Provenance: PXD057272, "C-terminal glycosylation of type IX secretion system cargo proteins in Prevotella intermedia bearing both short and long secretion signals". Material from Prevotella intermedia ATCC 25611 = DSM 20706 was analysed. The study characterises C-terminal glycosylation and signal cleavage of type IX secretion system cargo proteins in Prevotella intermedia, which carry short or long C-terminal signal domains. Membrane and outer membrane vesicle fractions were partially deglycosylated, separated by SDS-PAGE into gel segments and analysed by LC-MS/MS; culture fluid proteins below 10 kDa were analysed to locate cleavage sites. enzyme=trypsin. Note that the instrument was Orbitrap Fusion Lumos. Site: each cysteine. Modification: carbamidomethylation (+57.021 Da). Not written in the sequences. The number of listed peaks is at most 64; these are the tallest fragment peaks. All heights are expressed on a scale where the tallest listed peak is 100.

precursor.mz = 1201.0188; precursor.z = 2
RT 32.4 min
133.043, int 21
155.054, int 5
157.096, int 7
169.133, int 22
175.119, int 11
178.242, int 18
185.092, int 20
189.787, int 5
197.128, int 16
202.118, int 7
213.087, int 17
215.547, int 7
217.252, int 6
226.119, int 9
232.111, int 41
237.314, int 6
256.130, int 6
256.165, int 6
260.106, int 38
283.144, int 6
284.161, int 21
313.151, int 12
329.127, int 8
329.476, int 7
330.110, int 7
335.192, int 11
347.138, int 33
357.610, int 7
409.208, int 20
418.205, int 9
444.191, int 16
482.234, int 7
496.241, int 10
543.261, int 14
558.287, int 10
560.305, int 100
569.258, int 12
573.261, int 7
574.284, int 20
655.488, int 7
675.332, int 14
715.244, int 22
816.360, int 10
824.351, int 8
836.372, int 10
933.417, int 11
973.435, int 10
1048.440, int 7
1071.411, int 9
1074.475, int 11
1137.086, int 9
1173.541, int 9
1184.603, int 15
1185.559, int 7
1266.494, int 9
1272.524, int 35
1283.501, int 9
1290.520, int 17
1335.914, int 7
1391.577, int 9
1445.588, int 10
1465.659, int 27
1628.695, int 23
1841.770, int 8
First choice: CVSPVPDPSATP[+15.9949]EDEEDPQSTK
How sure: 75%
Precursor neutral mass: 2400.023 Da
Fragment matches:
- 560.305: y5
- 232.111: a2
- 260.106: b2
- 1272.524: y11-H2O
- 347.138: b3
- 1628.695: y15-H2O
- 169.133: internal PV-CO
- 133.043: a1
- 284.161: internal VSP
- 185.092: internal SP
- 409.208: internal PVPD
- 213.087: internal PD
- 444.191: b4
- 197.128: internal PV
- 675.332: y6
- 543.261: b5
- 569.258: internal PDPSAT
- 313.151: internal PQS
- 933.417: y8
- 335.192: y3
- 1445.588: y13-NH3
- 226.119: internal PQ
- 1391.577: y12
- 329.127: b3-H2O
- 1048.440: y9
- 157.096: internal SP-CO
- 256.130: internal PSA